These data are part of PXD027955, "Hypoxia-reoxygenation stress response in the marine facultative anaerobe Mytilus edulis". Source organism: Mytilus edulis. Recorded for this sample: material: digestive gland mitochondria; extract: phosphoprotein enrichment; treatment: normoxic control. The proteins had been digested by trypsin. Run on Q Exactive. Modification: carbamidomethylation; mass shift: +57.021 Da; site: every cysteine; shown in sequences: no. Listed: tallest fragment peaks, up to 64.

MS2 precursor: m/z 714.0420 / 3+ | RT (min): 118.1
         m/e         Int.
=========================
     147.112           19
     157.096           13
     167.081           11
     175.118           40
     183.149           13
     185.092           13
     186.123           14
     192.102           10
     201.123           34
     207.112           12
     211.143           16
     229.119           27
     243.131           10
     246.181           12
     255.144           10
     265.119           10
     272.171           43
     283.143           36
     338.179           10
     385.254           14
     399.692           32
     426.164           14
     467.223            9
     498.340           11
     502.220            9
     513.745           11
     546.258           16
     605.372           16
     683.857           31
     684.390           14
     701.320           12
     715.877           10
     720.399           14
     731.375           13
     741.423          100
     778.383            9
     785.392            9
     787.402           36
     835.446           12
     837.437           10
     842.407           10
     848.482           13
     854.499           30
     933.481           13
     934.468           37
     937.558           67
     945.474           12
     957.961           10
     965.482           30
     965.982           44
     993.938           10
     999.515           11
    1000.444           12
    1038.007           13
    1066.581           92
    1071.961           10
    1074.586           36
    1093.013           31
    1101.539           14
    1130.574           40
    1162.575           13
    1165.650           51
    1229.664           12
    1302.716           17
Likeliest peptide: LPSFESLHVEM[Oxidation]LGGEIIPR
Match confidence: 99%
Mods: oxidation on M11 | Matched intensity: 45% | Cleavages seen: 10 of 18 | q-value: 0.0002
Labelled peaks: y(1) (175.118), a(2) (183.149), b(2) (211.143), y(2)-NH3 (255.144), y(2) (272.171), internal-SLH (338.179), y(3) (385.254), internal-ESLH (467.223), y(4) (498.340), y(12)++ (683.857), y(7) (741.423), y(8) (854.499), y(17)-CH4SO++ (933.481), y(17)++ (965.482), y(17)++ isotope (965.982), y(10)-CH4SO (1066.581), y(10) (1130.574), y(11)-CH4SO (1165.650), y(11) (1229.664), y(12)-CH4SO (1302.716)